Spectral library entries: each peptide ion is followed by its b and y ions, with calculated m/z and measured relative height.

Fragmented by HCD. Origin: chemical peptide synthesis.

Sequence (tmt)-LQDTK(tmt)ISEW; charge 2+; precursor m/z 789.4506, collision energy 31
205.097 2 y1
343.254 26 b1
471.313 14 b2
522.826 29 b5(2+)
579.368 38 b6(2+)
586.340 72 b3
622.884 31 b7(2+)
687.406 100 b8(2+)
891.514 9 y5
992.561 49 y6
1044.645 3 b5
1107.588 13 y7
1157.729 2 b6
1235.647 27 y8
1244.761 1 b7

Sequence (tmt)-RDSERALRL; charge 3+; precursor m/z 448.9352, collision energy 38
132.102 10 y1
193.639 3 b1(2+)
251.153 30 b2(2+)
288.203 12 y2
314.716 30 y5(2+)
386.271 25 b1
401.287 12 y3
422.754 100 y7(2+)
472.324 47 y4
480.267 25 y8(2+)
501.298 47 b2
529.301 47 b7(2+)
717.373 12 b4

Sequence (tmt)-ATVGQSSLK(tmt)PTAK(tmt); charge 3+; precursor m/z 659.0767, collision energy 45
301.207 55 b1
376.276 49 y1
402.255 58 b2
447.313 27 y2
501.323 30 b3
501.839 5 y5(2+)
548.361 13 y3
558.345 25 b4
601.897 2 y7(2+)
645.413 100 y4
665.908 6 b9(2+)
686.403 24 b5
773.435 22 b6
860.468 24 b7
973.552 10 b8
1002.671 3 y5

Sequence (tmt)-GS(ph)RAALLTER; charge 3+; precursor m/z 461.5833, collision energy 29
175.119 100 y1
259.650 6 y4(2+)
287.192 3 b1
304.162 5 y2
305.649 19 b3(2+)
341.168 14 b4(2+)
376.686 20 b5(2+)
405.209 34 y3
433.228 28 b6(2+)
465.280 30 y8(2+)
489.770 9 b7(2+)
518.293 52 y4
540.294 5 b8(2+)
604.816 11 b9(2+)
631.377 35 y5
702.414 19 y6
773.452 23 y7

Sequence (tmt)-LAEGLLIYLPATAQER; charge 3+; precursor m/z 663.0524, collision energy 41
175.119 22 y1
343.254 7 b1
386.701 11 y7(2+)
414.291 4 b2
503.257 6 y4
543.334 10 b3
600.355 40 b4
604.305 16 y5
675.342 15 y6
713.440 100 b5
772.395 100 y7
826.524 98 b6
885.479 10 y8
939.608 32 b7
1048.542 14 y9
1102.671 3 b8

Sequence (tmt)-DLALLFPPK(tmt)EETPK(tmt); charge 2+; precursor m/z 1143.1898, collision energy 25
345.197 3 b1
458.281 4 b2
473.328 16 y2
529.318 9 b3
574.376 3 y3
642.402 18 b4
692.416 20 y8(2+)
703.419 2 y4
755.486 39 b5
765.950 8 y9(2+)
822.492 3 y10(2+)
832.461 2 y5
856.505 3 b11(2+)
879.034 3 y11(2+)
902.555 100 b6
907.029 4 b12(2+)
914.553 4 y12(2+)
971.095 17 y13(2+)
1286.772 5 y7
1383.825 88 y8
1530.893 22 y9
1643.977 5 y10
1712.004 2 b11
1813.051 5 b12

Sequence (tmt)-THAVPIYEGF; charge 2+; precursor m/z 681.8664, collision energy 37
166.086 15 y1
223.108 7 y2
331.218 5 b1
368.221 9 b5(2+)
424.763 5 b6(2+)
468.277 25 b2
515.214 1 y4
539.314 73 b3
638.382 100 b4
725.350 2 y6
735.435 5 b5
848.519 12 b6

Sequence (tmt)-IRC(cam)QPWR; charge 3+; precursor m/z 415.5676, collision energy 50
175.119 100 y1
229.629 1 y3(2+)
250.181 20 b2(2+)
330.197 5 b3(2+)
343.254 31 b1
361.198 18 y2
394.226 4 b4(2+)
458.251 21 y3
499.355 8 b2
586.310 3 y4
659.386 6 b3
746.340 5 y5

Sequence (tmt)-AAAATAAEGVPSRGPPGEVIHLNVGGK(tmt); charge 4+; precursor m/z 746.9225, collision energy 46
301.207 44 b1
372.244 50 b2
376.276 34 y1
433.297 25 y2
443.282 61 b3
490.319 100 y3
514.319 54 b4
589.387 34 y4
615.366 51 b5
686.403 56 b6
691.883 11 b13(2+)
703.430 52 y5
720.394 9 b14(2+)
757.441 29 b7
768.920 3 b15(2+)
816.514 24 y6
845.957 9 b17(2+)
886.483 21 b8
910.479 96 b18(2+)
943.505 33 b9
953.573 5 y7
960.013 22 b19(2+)
1016.555 6 b20(2+)
1042.573 24 b10
1226.658 1 b12
1819.950 1 b18

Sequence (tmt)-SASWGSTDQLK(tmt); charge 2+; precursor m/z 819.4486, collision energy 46
317.202 100 b1
376.276 60 y1
388.239 70 b2
475.271 80 b3
489.360 18 y2
617.418 14 y3
661.351 16 b4
718.372 21 b5
732.445 3 y4
805.404 9 b6
833.493 3 y5
906.452 3 b7
920.525 3 y6
977.547 5 y7
1021.479 24 b8